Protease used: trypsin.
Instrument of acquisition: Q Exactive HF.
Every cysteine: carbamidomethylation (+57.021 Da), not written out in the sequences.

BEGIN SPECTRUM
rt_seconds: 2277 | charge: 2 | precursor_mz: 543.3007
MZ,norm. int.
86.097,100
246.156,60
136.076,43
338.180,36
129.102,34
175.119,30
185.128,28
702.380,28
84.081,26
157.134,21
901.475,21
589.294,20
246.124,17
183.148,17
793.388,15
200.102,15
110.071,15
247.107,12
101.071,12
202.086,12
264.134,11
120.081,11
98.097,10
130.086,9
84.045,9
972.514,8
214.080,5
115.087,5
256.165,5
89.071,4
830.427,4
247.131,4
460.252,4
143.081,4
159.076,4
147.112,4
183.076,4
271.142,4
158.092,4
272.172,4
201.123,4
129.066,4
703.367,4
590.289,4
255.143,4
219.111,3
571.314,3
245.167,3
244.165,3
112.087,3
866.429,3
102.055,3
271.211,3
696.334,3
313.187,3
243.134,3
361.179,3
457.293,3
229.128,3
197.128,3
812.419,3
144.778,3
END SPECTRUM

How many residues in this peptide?
10 residues long.

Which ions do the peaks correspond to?
  84.045 immonium E-H2O
  86.097 immonium L/I
  101.071 immonium Q
  102.055 immonium E
  112.087 immonium R-NH3
  115.087 internal-AA-CO
  143.081 internal-AA
  157.134 a2
  158.092 y1-NH3
  175.119 y1
  185.128 b2
  200.102 internal-AQ
  229.128 y2-NH3
  243.134 internal-LE
  246.156 y2
  256.165 b3
  271.142 internal-AAQ
  313.187 internal-AQL
  361.179 y3
  460.252 y4
  589.294 y5
  702.380 y6
  812.419 y7-H2O
  830.427 y7
  901.475 y8
  972.514 y9

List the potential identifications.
{"IAAQLEVDAR": "99%"}

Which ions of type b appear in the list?
b2 and b3.

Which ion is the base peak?
m/z 86.097 is identified as immonium L/I, representing the immonium ion of leucine or isoleucine.

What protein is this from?
tRNA uridine 5-carboxymethylaminomethyl modification enzyme MnmG (mnmG, N0BGR5, Hyphomicrobium denitrificans), residues 533 to 542.